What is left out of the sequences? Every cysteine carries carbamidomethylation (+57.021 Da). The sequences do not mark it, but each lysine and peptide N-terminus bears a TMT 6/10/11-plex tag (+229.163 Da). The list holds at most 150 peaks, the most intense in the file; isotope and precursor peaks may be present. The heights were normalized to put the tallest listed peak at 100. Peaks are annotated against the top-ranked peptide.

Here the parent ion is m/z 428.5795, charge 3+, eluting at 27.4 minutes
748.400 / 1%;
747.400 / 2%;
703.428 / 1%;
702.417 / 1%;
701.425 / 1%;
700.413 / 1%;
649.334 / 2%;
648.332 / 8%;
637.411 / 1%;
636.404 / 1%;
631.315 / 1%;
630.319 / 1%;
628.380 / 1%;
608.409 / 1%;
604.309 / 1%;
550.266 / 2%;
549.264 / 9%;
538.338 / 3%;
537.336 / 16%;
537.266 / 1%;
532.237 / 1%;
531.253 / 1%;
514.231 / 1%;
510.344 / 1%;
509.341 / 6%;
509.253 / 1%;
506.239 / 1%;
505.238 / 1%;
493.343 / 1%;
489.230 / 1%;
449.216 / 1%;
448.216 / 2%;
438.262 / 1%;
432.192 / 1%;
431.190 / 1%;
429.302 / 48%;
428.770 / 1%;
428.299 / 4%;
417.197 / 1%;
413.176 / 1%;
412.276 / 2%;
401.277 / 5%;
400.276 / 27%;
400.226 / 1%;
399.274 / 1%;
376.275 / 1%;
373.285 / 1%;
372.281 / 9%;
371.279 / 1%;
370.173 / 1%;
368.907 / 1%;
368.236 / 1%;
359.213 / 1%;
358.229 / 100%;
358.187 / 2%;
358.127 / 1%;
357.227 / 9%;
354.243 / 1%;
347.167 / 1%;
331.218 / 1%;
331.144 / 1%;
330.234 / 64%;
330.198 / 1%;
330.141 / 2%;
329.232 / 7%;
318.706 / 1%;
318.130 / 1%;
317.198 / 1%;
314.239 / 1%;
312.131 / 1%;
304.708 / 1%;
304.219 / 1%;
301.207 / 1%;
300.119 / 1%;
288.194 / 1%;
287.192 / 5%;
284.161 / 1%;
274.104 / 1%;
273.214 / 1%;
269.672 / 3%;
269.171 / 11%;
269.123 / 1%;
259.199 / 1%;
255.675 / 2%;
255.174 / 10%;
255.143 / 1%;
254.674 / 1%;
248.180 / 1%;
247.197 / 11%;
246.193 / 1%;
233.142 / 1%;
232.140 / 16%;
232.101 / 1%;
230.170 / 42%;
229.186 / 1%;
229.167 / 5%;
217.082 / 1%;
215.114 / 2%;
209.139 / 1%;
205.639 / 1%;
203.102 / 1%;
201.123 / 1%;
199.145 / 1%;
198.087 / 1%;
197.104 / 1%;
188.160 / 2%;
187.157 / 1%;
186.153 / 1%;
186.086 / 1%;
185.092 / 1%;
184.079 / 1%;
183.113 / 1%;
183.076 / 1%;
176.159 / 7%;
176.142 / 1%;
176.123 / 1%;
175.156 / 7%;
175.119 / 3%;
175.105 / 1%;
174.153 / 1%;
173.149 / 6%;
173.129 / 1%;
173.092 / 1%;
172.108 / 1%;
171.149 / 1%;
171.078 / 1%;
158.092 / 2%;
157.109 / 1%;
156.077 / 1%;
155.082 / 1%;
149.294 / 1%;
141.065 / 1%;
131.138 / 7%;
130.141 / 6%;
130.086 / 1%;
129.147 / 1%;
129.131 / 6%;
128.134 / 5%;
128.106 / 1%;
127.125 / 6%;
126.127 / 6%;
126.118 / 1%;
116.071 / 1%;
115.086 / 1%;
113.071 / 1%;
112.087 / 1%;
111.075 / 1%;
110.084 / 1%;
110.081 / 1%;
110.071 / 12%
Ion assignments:
* 175.119 = y1
* 232.140 = y2
* 347.167 = y3
* 448.216 = y4
* 549.264 = y5
* 648.332 = y6
* 747.400 = y7
* 287.192 = b1
* 400.276 = b2
* 537.336 = b3
* 269.171 = b3 2+
* 636.404 = b4
* 318.706 = b4 2+
* 368.236 = b5 2+
* 157.109 = y1-H2O
* 158.092 = y1-NH3
* 215.114 = y2-NH3
* 330.141 = y3-NH3
* 431.190 = y4-NH3
* 531.253 = y5-H2O
* 532.237 = y5-NH3
* 630.319 = y6-H2O
* 259.199 = a1
* 372.281 = a2
* 509.341 = a3
* 608.409 = a4
* 274.104 = internal TDG
* 300.119 = internal TTD-H2O
* 318.130 = internal TTD
* 417.197 = internal VTTD
* 110.071 = imm H
* 112.087 = imm R-NH3
* 230.170 = cleaved tag
* 126.118 = reporter ion
* 126.127 = reporter ion
* 127.125 = reporter ion
* 128.134 = reporter ion
* 129.131 = reporter ion
* 130.141 = reporter ion
* 131.138 = reporter ion
* 111.075 = imm H isotope
* 176.123 = y1 isotope
* 233.142 = y2 isotope
* 269.672 = b3 2+ isotope
* 288.194 = b1 isotope
* 331.144 = y3-NH3 isotope
* 373.285 = a2 isotope
* 401.277 = b2 isotope
* 432.192 = y4-NH3 isotope
* 449.216 = y4 isotope
* 510.344 = a3 isotope
* 538.338 = b3 isotope
* 550.266 = y5 isotope
* 637.411 = b4 isotope
* 649.334 = y6 isotope
* 748.400 = y7 isotope
Call: GLHVVTTDGR [99%]
Modifications: only the fixed ones | Molecular formula: C52[13C]4H95N16[15N]O17 | Neutral mass: 1282.717 Da

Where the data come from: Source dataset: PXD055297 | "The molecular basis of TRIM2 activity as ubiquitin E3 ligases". Organisms in this study: Homo sapiens and Mus musculus. The study identifies ubiquitination substrates of the E3 ligase TRIM2 with ubiquitin-specific proximity labelling and TMT proteomics in transfected HEK293-T cells, maps TMEM106B ubiquitination sites and interactors, and profiles the full proteome of wild type versus TRIM2/TRIM3 double knockout mouse stem cell-derived neurons. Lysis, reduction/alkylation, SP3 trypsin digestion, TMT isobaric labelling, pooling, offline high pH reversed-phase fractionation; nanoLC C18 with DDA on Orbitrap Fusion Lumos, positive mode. Sample details: method: TMT isobaric labelling, high pH reversed-phase fractionation, nanoLC-MS/MS DDA; fraction: fraction 10. For digestion, trypsin was used. Fragmentation method: HCD.